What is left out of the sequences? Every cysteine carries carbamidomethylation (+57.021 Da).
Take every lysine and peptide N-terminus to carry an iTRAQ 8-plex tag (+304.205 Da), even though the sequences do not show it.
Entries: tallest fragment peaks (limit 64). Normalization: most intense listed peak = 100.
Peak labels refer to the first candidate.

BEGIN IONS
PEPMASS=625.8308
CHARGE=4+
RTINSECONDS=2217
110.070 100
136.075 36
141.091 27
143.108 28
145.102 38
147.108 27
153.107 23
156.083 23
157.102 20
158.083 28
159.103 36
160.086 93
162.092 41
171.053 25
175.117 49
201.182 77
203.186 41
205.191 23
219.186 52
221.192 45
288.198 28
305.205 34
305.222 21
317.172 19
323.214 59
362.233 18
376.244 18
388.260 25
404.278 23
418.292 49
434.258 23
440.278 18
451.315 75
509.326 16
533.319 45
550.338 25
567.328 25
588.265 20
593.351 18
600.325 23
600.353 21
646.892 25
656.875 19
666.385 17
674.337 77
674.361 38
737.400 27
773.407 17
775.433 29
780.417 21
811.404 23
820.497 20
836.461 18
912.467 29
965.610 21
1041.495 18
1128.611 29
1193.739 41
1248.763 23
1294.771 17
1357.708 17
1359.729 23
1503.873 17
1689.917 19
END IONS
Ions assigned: y_1 +R 175.117, y_2 +I 288.198, y_6 674.337, y_7 +H 811.404, y_8 +T 912.467, y_9 +E 1041.495, b_1 +L 418.292, b_2 +D 533.319, b_7 1128.611, b_8^2+ +A 600.325, b_9^2+ +L 656.875, b_12 +FET 1689.917, b_12-H2O^2+ 836.461, imm H 110.070
First choice: LDLRDPNALFETHGAEEIR
ID confidence: 0.99
Mods: only the fixed ones
Chemical formula: C102[13C]7H174N31[15N]O35
Matched intensity: 26%
Bonds covered: 11 of 18
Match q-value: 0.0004
Observed mass: 2499.294 Da

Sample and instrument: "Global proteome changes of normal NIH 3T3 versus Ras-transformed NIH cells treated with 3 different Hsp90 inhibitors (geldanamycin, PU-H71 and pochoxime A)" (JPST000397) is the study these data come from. Sampled organism(s): Mus musculus. Proteolysis: trypsin. Mass spectrometer used: TripleTOF 5600.